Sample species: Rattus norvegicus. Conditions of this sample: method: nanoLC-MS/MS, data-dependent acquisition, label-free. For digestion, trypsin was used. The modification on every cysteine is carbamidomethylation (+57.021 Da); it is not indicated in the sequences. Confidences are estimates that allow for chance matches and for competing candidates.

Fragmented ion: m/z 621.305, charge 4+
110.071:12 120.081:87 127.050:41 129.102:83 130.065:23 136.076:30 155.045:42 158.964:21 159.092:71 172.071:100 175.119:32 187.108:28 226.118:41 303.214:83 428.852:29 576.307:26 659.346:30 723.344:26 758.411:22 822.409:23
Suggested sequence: GNVDVDKLNGDWFSIVM[+15.9949]ASDKR
Confidence in the match: 90%
Mods: oxidation on M17
Molecular formula: C107H168N30O36S
Monoisotopic mass: 2481.1958 Da
Matched intensity: 64%
Bond coverage: 6 of 21
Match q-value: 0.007
From protein: Alpha-2u globulin (Mup5, Q9JJI2)
Protein positions: 27-48
Species: Rattus norvegicus
Measured neutral mass: 2481.191 Da
What each peak is:
175.119  y1
303.214  y2
576.307  y5
723.344  y6
822.409  y7
172.071  b2
659.346  y6-CH4SO
758.411  y7-CH4SO
155.045  b2-NH3
120.081  imm(F)
159.092  imm(W)